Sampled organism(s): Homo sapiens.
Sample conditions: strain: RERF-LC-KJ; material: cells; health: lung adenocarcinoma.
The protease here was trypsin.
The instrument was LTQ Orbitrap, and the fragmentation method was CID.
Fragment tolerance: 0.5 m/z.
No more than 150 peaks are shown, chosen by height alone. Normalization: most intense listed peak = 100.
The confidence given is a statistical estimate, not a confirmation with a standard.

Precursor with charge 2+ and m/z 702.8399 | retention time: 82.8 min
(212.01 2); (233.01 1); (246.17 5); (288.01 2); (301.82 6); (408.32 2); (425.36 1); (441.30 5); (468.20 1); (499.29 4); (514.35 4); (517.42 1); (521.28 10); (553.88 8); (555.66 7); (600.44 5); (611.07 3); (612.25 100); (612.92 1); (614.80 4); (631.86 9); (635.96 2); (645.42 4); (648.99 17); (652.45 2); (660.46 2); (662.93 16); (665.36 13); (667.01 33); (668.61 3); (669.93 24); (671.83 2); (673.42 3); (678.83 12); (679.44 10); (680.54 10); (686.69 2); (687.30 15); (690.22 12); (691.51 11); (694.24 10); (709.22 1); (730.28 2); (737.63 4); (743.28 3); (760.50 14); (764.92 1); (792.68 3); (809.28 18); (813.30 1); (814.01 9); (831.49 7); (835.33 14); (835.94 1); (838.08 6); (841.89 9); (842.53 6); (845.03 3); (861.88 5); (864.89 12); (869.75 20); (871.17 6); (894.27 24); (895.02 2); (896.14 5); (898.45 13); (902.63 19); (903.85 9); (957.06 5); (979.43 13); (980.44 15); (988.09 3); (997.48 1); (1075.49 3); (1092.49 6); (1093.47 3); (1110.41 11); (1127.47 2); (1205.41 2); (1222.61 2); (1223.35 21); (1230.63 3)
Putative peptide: NYFENTDILIY
Probability correct: 0.90
Modified residues: none
Molecular formula: C66H93N13O21
Monoisotopic mass: 1403.6609 Da
Share of listed intensity explained: 11%
Cleavages seen: 4 of 10
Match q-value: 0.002
From protein: ADP-ribosylation factor-like protein 3 (ARL3, P36405)
Peptide ends: one end was not made by the enzyme
Explained peaks:
521.28	y4
979.43	b8-H2O
980.44	y8
1092.49	b9-H2O
1110.41	b9
1205.41	b10-H2O
1223.35	b10